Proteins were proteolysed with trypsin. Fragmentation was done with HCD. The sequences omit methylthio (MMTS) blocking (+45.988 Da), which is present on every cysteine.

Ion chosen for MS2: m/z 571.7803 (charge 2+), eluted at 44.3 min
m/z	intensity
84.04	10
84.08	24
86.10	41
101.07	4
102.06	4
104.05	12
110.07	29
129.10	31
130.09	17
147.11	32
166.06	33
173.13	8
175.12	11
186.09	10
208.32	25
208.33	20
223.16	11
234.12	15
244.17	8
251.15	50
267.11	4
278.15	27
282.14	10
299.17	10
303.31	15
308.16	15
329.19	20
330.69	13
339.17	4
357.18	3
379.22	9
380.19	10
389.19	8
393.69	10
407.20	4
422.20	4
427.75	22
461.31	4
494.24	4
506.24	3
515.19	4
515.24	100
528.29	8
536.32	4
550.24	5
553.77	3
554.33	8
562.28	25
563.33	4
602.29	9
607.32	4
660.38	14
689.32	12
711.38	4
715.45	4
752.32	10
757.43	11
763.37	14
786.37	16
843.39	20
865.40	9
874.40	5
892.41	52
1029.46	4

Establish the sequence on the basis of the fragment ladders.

Neutral precursor mass: 1141.546 Da, from m/z 571.7803 at charge 2+.

Start at 19.018 (water plus a proton) and follow the y series from the C-terminus:
y1 147.11: +128.09 = K
y2 278.15: +131.04 = M
y3 407.20: +129.05 = E
y? 763.37: +356.17 = a gap, not read here
y? 892.41: +129.04 = E
y? 1029.46: +137.05 = H
From the final y ion to the whole peptide (MH+): 113.09 = L/I

Stepping through the b ions from the N-terminus, beginning from a proton (1.007):
b2 251.15: +250.14 = tentatively H + L/I, order unknown
b3 380.19: +129.04 = E
b4 494.24: +114.05 = N
b5 607.32: +113.08 = L/I
b7 865.40: +258.08 = a gap consistent with E + E
Beyond the last b ion, up to the whole peptide (MH+, less water): 259.14 = tentatively K + M, order unknown

From b 607.32, y 407.20 and the neutral mass: 129.04 = E

The matched peptide reads IHENLEEMK and has a calculated mass of 1141.544 Da. These steps cannot tell L from I.

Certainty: 0.99
Fragment assignments:
* 84.04 = imm. E-H2O
* 84.08 = imm. K-NH3
* 86.10 = imm. L/I
* 102.06 = imm. E
* 104.05 = imm. M
* 110.07 = imm. H
* 129.10 = y1-H2O
* 130.09 = y1-NH3
* 147.11 = y1
* 223.16 = a2
* 251.15 = b2
* 267.11 = internal HE
* 278.15 = y2
* 339.17 = internal ENL-H2O
* 357.18 = internal ENL
* 380.19 = b3
* 389.19 = y3-H2O
* 407.20 = y3
* 494.24 = b4
* 506.24 = y8-H2O^2+
* 515.24 = y8^2+
* 607.32 = b5
* 763.37 = y6
* 865.40 = b7
* 874.40 = y7-H2O
* 892.41 = y7
* 1029.46 = y8